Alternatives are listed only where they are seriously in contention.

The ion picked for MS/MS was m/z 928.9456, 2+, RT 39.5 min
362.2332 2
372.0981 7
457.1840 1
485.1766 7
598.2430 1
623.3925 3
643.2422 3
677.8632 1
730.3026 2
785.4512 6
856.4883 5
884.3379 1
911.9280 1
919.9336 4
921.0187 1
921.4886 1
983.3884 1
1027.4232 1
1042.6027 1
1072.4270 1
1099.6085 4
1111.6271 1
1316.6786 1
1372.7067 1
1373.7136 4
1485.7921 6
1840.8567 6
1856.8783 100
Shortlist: {"C[Carbamidomethyl]GGN[Ammonia-loss]LGTDGSVAYLFSKK": "tentative, 40%", "another sequence or form": "tentative, 60%"}
Measured neutral mass: 1855.877 Da
Ions assigned:
362.2332,y3 +SKK
785.4512,y6 +YLF
856.4883,y7 +A
1042.6027,y9 +SV
1099.6085,y10 +G
1372.7067,y13 +GTD
1485.7921,y14 +L
372.0981,b4
485.1766,b5 +L
643.2422,b7 +GT
1072.4270,b12
677.8632,y13-H2O^2
983.3884,b11-H2O
457.1840,a5
919.9336,precursor-H2O^2
1856.8783,precursor

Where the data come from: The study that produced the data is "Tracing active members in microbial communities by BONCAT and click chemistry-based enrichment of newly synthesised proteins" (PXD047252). Species in the dataset: Saccharomyces cerevisiae and Escherichia coli str. K-12 substr. W3110. Experimental condition: extract: newly synthesised protein eluate (amino acid-blocked streptavidin beads). The enzyme used for digestion was trypsin. Acquisition instrument: Bruker Daltonics timsTOF series.